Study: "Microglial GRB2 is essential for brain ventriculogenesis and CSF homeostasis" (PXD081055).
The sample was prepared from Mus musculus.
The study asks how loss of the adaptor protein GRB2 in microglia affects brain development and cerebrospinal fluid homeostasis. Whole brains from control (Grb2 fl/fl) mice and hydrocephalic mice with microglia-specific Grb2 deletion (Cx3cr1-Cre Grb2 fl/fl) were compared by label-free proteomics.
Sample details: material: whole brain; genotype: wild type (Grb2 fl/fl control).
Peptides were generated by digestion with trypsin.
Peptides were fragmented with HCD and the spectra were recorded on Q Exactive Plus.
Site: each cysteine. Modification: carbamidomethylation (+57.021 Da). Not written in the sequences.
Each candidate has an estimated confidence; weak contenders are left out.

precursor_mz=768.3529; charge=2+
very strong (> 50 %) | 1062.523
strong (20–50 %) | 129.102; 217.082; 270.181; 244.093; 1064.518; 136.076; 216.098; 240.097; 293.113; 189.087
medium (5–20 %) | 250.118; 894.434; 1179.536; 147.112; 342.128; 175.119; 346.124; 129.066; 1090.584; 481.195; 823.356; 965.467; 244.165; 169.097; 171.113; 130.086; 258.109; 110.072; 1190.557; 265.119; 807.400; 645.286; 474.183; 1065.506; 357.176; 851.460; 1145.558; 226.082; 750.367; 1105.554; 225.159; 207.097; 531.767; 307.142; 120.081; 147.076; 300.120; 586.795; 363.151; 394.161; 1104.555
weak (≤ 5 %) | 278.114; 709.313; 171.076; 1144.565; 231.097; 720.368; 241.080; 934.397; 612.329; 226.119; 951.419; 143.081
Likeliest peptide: NEIDLQNTATECK
P(correct): 99%
Chemical formula: C61H102N18O26S
Calculated monoisotopic mass: 1534.6933 Da
Matched intensity: 25%
Cleavages seen: 8 of 12
Protein match: Contactin-associated protein like 5-1 (Cntnap5a, Q0V8T9)
Measured neutral mass: 1534.691 Da
Order not fixed by the main ion series: N1-E2, T8-E11
What each peak is: 129.102 (y1-H2O), 244.093 (b2), 1064.518 (y9), 216.098 (a2), 1179.536 (y10), 147.112 (y1), 823.356 (y7), 130.086 (y1-NH3), 357.176 (b3), 226.082 (b2-H2O), 307.142 (y2), 709.313 (y6), 934.397 (y8-NH3), 951.419 (y8)